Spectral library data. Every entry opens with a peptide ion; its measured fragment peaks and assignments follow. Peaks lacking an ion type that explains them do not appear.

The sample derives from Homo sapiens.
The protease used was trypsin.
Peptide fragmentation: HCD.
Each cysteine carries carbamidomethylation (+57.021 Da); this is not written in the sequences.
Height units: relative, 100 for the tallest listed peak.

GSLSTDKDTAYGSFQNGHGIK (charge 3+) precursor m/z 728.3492
110.071  27 [Imm-H]
120.081  47 [Imm-F]
129.102  40 [y1-H2O]
130.086  22 [y1-NH3]
136.076  100 [Imm-Y]
147.113  38 [y1]
173.129  9 [int(SL-CO)]
201.124  11 [int(SL)]
221.093  7 [int(YG)]
240.134  27 [b3-H2O]
260.197  31 [y2]
308.172  38 [int(HGI)]
317.218  18 [y3]
345.178  9 [b4]
450.735  9 [y8++]
454.275  13 [y4]
511.298  23 [y5]
625.342  35 [y6]
736.370  18 [y7-NH3]
753.401  25 [y7]
804.368  8 [b8]
900.468  25 [y8]
976.459  23 [b10]
How sure: secure

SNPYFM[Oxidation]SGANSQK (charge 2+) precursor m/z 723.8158
120.080  3 [Imm-F]
129.102  6 [y1-H2O]
130.086  4 [y1-NH3]
136.075  3 [Imm-Y]
147.113  7 [y1]
174.087  4 [a2]
185.055  8 [b2-NH3]
202.082  44 [b2]
233.128  47 [int(PY-CO)]
257.160  3 [y2-H2O]
258.144  3 [y2-NH3]
261.123  29 [int(PY)]
275.171  3 [y2]
282.107  8 [b3-NH3]
299.135  10 [b3]
330.140  3 [int(NSQ)]
362.202  11 [y3]
408.192  10 [int(PYF)]
434.204  7 [a4]
445.171  9 [b4-NH3]
462.197  3 [b4]
476.246  10 [y4]
493.224  6 [y9++]
547.286  5 [y5]
555.229  9 [int(PYFM[Oxidation])]
574.753  4 [y10++]
591.283  11 [y11-CH4SO++]
604.303  20 [y6]
614.279  7 [y11-H2O++]
614.773  10 [y11-NH3++]
623.281  100 [y11++]
642.258  3 [int(PYFM[Oxidation]S)]
673.322  3 [y7-H2O]
674.313  3 [y7-NH3]
691.335  42 [y7]
715.308  2 [precursor-NH3++]
774.373  15 [y8-CH4SO]
820.358  3 [y8-H2O]
838.371  26 [y8]
921.440  25 [y9-CH4SO]
967.421  2 [y9-H2O]
968.422  3 [y9-NH3]
985.440  49 [y9]
1084.506  8 [y10-CH4SO]
1148.505  19 [y10]
1181.553  8 [y11-CH4SO]
1245.556  21 [y11]
How sure: secure

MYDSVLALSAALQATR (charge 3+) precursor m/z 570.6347
136.075  11 [Imm-Y]
157.134  10 [int(LA-CO)]
175.119  15 [y1]
185.129  9 [int(LA)]
267.116  60 [a2]
276.167  38 [y2]
347.205  48 [y3]
457.252  12 [y4-H2O]
475.264  80 [y4]
588.348  100 [y5]
659.385  81 [y6]
730.423  34 [y7]
762.349  14 [b7-H2O]
780.360  19 [b7]
817.454  53 [y8]
How sure: secure

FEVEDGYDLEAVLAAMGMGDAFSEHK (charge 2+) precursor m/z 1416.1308
110.072  10 [Imm-H]
120.081  23 [Imm-F]
136.075  9 [Imm-Y]
229.118  13 [int(EV)]
249.123  17 [a2]
266.161  13 [y2-H2O]
277.118  59 [b2]
284.171  25 [y2]
336.119  12 [int(DGY)]
344.145  14 [int(VED)]
358.161  8 [int(EVE)]
376.187  20 [b3]
451.144  13 [int(DGYD)]
500.247  33 [y4]
505.229  11 [b4]
620.256  14 [b5]
647.319  22 [y5]
659.267  13 [b6-H2O]
718.353  59 [y6]
812.341  10 [a7]
833.375  12 [y7]
840.341  15 [b7]
890.399  46 [y8]
937.352  8 [b8-H2O]
955.366  20 [b8]
1021.441  19 [y9]
1060.450  9 [y10-H2O]
1068.456  10 [b9]
1078.461  99 [y10]
1106.499  10 [y21++]
1191.498  9 [y11-H2O]
1197.502  14 [b10]
1209.501  68 [y11]
1268.531  16 [b11]
1280.539  94 [y12]
1333.559  10 [y13-H2O]
1351.578  98 [y13]
1367.598  12 [b12]
1446.641  8 [y14-H2O]
1464.660  100 [y14]
1563.726  33 [y15]
1634.766  40 [y16]
1763.802  21 [y17]
1876.898  17 [y18]
How sure: secure